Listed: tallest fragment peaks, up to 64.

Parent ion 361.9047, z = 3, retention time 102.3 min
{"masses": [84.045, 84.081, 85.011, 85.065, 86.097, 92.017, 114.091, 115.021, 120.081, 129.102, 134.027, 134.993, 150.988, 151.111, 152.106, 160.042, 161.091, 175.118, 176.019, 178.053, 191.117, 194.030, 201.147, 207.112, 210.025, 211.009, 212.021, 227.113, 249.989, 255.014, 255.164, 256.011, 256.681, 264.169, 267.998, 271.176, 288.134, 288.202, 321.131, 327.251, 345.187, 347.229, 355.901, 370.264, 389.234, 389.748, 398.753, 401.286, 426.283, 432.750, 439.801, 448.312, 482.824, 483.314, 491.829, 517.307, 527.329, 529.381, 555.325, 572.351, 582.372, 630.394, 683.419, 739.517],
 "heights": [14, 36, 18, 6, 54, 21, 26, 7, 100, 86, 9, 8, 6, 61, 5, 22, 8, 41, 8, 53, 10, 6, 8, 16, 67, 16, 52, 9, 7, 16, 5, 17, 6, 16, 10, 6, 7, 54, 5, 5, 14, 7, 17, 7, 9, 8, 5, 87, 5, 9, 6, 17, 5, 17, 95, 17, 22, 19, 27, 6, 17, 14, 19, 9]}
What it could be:
1) TSRPLKILR: 0.99
PTMs: none | Elemental formula: C48H90N16O12 | Monoisotopic mass: 1082.6924 Da | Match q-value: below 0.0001
Assigned peaks: 84.081 immonium K-NH3 | 86.097 immonium L/I | 161.091 a2 | 175.118 y1 | 201.147 y3++ | 256.681 y4-NH3++ | 271.176 y2-NH3 | 288.202 y2 | 345.187 b3 | 355.901 precursor-H2O+++ | 370.264 y6++ | 389.748 b7-H2O++ | 398.753 b7++ | 401.286 y3 | 439.801 y7-NH3++ | 448.312 y7++ | 482.824 y8-H2O++ | 483.314 y8-NH3++ | 491.829 y8++ | 527.329 a5 | 529.381 y4 | 555.325 b5 | 683.419 b6 | 739.517 y6

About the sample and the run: Organisms in this study: Homo sapiens and Mus musculus. Peptides were generated by digestion with trypsin. Tandem mass spectra were obtained on Q Exactive.